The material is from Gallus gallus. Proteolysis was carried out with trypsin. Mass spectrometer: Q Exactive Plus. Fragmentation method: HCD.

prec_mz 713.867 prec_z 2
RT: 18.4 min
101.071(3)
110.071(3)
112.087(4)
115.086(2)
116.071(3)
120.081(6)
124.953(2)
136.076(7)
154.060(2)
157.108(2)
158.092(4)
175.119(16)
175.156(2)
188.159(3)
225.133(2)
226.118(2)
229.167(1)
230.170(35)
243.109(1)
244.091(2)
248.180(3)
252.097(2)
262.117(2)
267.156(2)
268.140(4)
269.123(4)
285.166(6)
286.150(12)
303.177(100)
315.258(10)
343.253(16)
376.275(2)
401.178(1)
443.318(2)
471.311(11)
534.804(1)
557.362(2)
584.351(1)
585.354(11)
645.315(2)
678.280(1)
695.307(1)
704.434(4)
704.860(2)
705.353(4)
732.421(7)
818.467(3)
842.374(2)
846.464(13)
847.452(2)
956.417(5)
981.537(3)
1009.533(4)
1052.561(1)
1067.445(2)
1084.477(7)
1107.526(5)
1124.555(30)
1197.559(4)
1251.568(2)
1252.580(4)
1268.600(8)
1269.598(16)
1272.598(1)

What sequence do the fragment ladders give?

The precursor m/z of 713.867 at charge 2+ translates to a neutral mass of 1425.719 Da.

y series | from C-terminus | start H2O + H+ (19.018):
y1 175.119: +156.101 = R
y2 303.177: +128.058 = Q
y 695.307: +392.130 = an unassigned stretch
y 842.374: +147.067 = F
y 956.417: +114.043 = N
y 1084.477: +128.060 = Q
MH+ minus the last y ion: 342.25 = L/I with the terminal +229.16

The b-ion series, read from the N-terminus, with a start of 1.007 (one proton):
b1 343.253: +342.246 = L/I with the terminal +229.16
b2 471.311: +128.058 = Q
b3 585.354: +114.043 = N
b4 732.421: +147.067 = F
b5 846.464: +114.043 = N
b6 1009.533: +163.069 = Y
b7 1124.555: +115.022 = D
Between the last b ion and the whole peptide (MH+ - H2O): 284.16 = a gap that may be Q + R (this step gives no order)

[+229.1629]-LQNFNYDQR matches; calculated mass 1425.720 Da. Note that the steps do not separate L from I.

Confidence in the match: secure
Peak identities:
| m/z | ion |
|---|---|
| 303.18 | y2 |
| 230.17 | tag ion |
| 1124.56 | b7 |
| 175.12 | y1 |
| 343.25 | b1 |
| 846.46 | b5 |
| 286.15 | y2-NH3 |
| 585.35 | b3 |
| 471.31 | b2 |
| 315.26 | a1 |
| 732.42 | b4 |
| 1084.48 | y8 |
| 136.08 | Y immonium |
| 120.08 | F immonium |
| 285.17 | y2-H2O |
| 1107.53 | b7-NH3 |
| 956.42 | y7 |
| 705.35 | precursor-NH3++ |
| 1009.53 | b6 |
| 112.09 | R-NH3 immonium |
| 158.09 | y1-NH3 |
| 981.54 | a6 |
| 101.07 | Q immonium |
| 818.47 | a5 |
| 157.11 | y1-H2O |
| 262.12 | int. NF |
| 557.36 | a3 |
| 443.32 | a2 |
| 704.86 | precursor-H2O++ |
| 842.37 | y6 |
| 1067.45 | y8-NH3 |
| 244.09 | int. DQ |
| 401.18 | y3-NH3 |
| 678.28 | y5-NH3 |
| 243.11 | int. QN |
| 695.31 | y5 |